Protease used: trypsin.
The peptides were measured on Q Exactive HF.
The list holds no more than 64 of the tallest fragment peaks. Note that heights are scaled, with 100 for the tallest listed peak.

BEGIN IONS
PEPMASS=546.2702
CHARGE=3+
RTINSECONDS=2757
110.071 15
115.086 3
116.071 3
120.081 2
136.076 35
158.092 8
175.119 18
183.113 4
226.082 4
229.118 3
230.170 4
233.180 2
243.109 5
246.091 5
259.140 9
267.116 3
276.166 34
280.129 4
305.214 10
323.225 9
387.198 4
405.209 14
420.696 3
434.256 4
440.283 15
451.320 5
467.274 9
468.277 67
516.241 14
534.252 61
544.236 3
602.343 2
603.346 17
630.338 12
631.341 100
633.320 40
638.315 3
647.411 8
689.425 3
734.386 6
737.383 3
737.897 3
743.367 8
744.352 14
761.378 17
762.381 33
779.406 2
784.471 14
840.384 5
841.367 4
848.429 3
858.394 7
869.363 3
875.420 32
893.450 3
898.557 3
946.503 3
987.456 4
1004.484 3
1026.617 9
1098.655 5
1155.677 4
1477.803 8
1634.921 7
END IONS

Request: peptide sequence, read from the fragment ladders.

A neutral mass of 1635.789 Da follows from the precursor at m/z 546.2702 with charge 3+.

Take water plus a proton (19.018) as the start and read the y series from the C-terminus:
y1 175.119: +156.101 = R
y2 276.166: +101.047 = T
y3 405.209: +129.043 = E
y4 534.252: +129.043 = E
y5 633.320: +99.068 = V
y6 761.378: +128.058 = Q
y7 875.420: +114.042 = N
Gap from the last y ion to MH+: 761.38 = a gap (residues unknown)

b ions: N-terminus first, starting mass one proton (1.007):
b1 468.277: +467.270 = Y with the terminal +304.21
b2 631.341: +163.064 = Y
b3 762.381: +131.040 = M
b5 1004.484: +242.103 = a gap that fits N + Q (order open)

Answer: the peptide is [+304.2071]-YYMNQVEETR, with calculated mass 1635.789 Da.

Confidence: 99%
Peak identities: {"imm(Y)": 136.08, "y1-NH3": 158.09, "y1": 175.12, "VE internal": 229.12, "NQ internal": 243.11, "MN internal": 246.09, "y2-NH3": 259.14, "y2": 276.17, "intact tag": 305.21, "y3-H2O": 387.20, "y3": 405.21, "a1": 440.28, "b1": 468.28, "y4-H2O": 516.24, "y4": 534.25, "a2": 603.35, "b2": 631.34, "y5": 633.32, "a3": 734.39, "y6-H2O": 743.37, "y6-NH3": 744.35, "y6": 761.38, "b3": 762.38, "y7-NH3": 858.39, "y7": 875.42, "b5-NH3": 987.46, "b5": 1004.48}